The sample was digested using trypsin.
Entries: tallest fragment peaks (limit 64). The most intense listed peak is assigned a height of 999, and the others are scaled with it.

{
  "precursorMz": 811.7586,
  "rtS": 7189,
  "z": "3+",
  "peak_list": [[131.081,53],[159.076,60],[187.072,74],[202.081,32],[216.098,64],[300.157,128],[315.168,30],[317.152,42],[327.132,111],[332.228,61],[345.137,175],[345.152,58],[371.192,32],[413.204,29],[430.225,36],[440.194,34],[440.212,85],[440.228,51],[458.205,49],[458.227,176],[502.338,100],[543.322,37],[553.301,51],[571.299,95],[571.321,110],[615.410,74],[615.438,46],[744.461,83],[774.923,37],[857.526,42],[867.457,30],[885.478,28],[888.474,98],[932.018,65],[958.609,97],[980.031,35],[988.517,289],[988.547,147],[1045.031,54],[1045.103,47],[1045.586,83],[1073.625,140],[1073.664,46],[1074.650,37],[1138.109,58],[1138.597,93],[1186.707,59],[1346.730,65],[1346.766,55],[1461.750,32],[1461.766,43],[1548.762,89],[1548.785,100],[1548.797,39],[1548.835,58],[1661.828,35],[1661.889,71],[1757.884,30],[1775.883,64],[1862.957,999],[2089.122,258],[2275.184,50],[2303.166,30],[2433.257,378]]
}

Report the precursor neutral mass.
Using (m/z − 1.00728) × 3, the mass is 2432.254 Da.

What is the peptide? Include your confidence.
SAGELISNLSDC[Carbamidomethyl]IDTIELGIGKK
Certainty: 0.99
Next best: none

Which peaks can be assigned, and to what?
131.081: a2+
159.076: b2+
187.072: internal GE
202.081: internal SN
216.098: b3+
300.157: internal GEL
315.168: internal ISN
327.132: b4-H2O+
332.228: y3+
345.137: b4+
371.192: internal AGEL
440.212: b5-H2O+
458.227: b5+
502.338: y5+
553.301: b6-H2O+
571.299: b6+
615.410: y6+
744.461: y7+
867.457: b9-H2O+
885.478: b9+
888.474: y16++
958.609: y9+
988.517: y18++
1073.625: y10+
1138.109: y21++
1186.707: y11+
1346.730: y12+
1461.766: y13+
1548.797: y14+
1661.889: y15+
1757.884: y16-H2O+
1862.957: y17+
2089.122: y19+
2275.184: y21+
2433.257: precursor+

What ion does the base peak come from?
The peak at m/z 1862.957 is the ion y17+, which here means the last 17 residues (SNLSDCIDTIELGIGKK), charge 1+.

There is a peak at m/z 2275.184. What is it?
m/z: 2275.184 | Ion: y21+ | Description: the last 21 residues (GELISNLSDCIDTIELGIGKK), charge 1+

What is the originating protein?
Multidrug resistance protein 2 (D915_007347, A0A4E0RJS6), residues 133 to 155.

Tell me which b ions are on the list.
b2, b3, b4, b5, b6 and b9.